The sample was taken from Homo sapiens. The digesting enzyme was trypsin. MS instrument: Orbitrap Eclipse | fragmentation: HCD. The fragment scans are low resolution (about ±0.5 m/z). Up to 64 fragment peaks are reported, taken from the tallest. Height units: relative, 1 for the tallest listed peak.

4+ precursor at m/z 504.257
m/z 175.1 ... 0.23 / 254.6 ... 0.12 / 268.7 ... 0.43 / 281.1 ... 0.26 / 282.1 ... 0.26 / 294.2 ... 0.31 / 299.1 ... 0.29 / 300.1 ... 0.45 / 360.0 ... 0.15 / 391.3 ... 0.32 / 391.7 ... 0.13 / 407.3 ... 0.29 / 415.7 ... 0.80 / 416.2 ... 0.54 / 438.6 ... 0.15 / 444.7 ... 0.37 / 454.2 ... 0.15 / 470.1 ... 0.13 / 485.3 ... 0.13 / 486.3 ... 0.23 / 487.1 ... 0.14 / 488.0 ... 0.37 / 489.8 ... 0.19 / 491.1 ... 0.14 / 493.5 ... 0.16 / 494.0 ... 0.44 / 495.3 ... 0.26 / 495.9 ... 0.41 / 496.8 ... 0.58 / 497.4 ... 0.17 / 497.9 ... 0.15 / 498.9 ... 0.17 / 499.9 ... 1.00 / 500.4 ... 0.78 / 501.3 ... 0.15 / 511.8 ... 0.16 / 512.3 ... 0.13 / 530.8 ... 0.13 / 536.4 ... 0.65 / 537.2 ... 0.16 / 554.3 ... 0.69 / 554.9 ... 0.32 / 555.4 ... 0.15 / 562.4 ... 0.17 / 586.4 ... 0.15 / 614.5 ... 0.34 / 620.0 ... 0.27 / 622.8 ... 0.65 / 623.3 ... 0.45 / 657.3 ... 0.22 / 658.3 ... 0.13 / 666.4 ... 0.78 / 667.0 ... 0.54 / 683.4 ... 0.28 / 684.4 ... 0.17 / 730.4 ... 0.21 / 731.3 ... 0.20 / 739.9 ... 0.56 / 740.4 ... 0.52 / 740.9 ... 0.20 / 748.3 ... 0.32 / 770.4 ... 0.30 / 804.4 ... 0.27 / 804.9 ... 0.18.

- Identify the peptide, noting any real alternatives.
  RHLEFSHDQYRELQR
How sure: confident
Other candidates: none

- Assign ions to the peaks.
  y(1) +R (175.1) | y(3) +LQ (416.2) | y(7)^2+ (496.8) | y(8)^2+ +D (554.3) | y(9)^2+ +H (622.8) | y(9)^3+ (415.7) | y(10)^2+ +S (666.4) | y(10)^3+ (444.7) | y(11)^2+ +F (739.9) | y(12)^2+ +E (804.4) | b(2) +RH (294.2) | b(3) +L (407.3) | b(4) +E (536.4) | b(4)^2+ (268.7) | b(5) +F (683.4) | b(6) +S (770.4) | b(7)^2+ +H (454.2) | b(8)^2+ +D (511.8) | prec-H2O^4+ (499.9) | b(5) iso1 (684.4)